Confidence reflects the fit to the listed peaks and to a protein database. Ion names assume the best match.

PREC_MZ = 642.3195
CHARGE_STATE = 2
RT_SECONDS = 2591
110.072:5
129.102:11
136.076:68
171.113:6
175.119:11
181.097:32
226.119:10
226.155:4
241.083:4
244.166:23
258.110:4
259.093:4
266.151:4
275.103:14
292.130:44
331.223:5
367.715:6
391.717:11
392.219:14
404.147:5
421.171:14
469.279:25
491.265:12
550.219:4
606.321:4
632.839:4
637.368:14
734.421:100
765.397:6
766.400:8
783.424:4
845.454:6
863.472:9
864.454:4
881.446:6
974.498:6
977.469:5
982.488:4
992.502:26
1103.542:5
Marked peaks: no ion series assigned
Candidates: none found
Precursor neutral mass: 1282.624 Da

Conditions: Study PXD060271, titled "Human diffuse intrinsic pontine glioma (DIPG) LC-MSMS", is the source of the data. Sampled organism(s): Homo sapiens. Sample details: material: cells; extract: anti-Flag immunoprecipitation. The proteins were cleaved with trypsin. Acquisition: HCD on Q Exactive HF.